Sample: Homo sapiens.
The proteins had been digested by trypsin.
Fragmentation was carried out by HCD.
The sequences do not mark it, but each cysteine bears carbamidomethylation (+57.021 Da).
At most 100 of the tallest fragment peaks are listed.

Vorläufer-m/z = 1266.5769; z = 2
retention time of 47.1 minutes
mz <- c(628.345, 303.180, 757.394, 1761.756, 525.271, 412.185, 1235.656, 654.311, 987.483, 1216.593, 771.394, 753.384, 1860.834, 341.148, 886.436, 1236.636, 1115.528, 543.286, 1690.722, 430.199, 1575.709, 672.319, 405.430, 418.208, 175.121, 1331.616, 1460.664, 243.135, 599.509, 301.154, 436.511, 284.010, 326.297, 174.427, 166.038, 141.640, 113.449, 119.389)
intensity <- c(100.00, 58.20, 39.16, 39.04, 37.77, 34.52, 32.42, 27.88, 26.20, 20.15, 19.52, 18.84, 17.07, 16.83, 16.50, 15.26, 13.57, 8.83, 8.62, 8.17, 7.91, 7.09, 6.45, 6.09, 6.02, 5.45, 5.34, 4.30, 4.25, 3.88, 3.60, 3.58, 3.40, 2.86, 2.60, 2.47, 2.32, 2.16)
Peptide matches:
  ETAGALEVADDEDTQTEEPLDQR (almost certain, 99%)
Modifications: none
Molecular formula: C102H162N28O47
Calculated monoisotopic mass: 2531.1147 Da
Precursor error: +9.7 ppm
Backbone bonds with an ion: 17 of 22
Source protein: Doublecortin domain-containing protein 2B (DCDC2B, A2VCK2)
Residues: 297-319
Taxon: Homo sapiens
Ions assigned:
628.345 y5
303.180 y2
757.394 y6
1761.756 y15
525.271 b6-18
412.185 b5-18
654.311 b7-18
987.483 y8
1216.593 y10
771.394 b8
753.384 b8-18
1860.834 y16
341.148 b4-18
886.436 y7
1115.528 y9
543.286 b6
1690.722 y14
430.199 b5
1575.709 y13
672.319 b7
418.208 y3
175.121 y1
1331.616 y11
1460.664 y12
243.135 LE internal
301.154 TAGA internal